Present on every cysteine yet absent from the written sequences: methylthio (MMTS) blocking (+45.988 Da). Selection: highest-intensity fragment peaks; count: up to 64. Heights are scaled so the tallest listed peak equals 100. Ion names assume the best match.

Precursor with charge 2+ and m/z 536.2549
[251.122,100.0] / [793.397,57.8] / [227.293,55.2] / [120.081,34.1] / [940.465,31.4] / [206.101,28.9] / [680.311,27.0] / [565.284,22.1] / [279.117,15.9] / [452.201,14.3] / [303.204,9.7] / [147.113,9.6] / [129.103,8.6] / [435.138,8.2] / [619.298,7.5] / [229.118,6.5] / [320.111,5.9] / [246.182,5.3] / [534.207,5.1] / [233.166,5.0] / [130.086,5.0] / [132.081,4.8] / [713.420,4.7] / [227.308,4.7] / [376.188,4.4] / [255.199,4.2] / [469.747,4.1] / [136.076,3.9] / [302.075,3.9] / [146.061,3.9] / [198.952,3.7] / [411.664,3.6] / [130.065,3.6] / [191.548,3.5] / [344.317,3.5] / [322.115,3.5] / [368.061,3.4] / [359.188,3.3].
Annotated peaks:
- imm F, 120.08
- y1-H2O, 129.10
- y1-NH3, 130.09
- y1, 147.11
- int(LD), 229.12
- y2, 246.18
- a2, 251.12
- b2, 279.12
- y3, 303.20
- int(LCG), 320.11
- int(FLD), 376.19
- int(DLCG), 435.14
- y4, 452.20
- y5, 565.28
- y6, 680.31
- y7, 793.40
- y8, 940.47
Assignment: MFLDLCGVK (0.99)
PTMs: only the fixed ones
Calculated mass: 1070.4963 Da
Error: -1.0 ppm
Matched intensity: 69%
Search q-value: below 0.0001
Neutral mass: 1070.495 Da
Order not shown by the fragments: none

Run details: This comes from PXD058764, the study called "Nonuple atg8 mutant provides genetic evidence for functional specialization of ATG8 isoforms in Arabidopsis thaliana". The sample originates from Arabidopsis thaliana. The study tests whether the nine ATG8 isoforms of Arabidopsis thaliana have specialised functions, using a nonuple atg8 mutant complemented with single isoforms. Proximity labelling proteomics (TurboID fused to ATG8A or ATG8H, with TurboID alone as control) in seedlings under nitrogen starvation or control medium identifies isoform-specific interactors. The sample: strain: Col-0; material: seedlings, 7-day-old; extract: streptavidin pull-down of biotinylated proteins, on-bead trypsin digest. Proteolytic enzyme: trypsin. Instrument: Orbitrap Exploris 480 (fragmentation by HCD).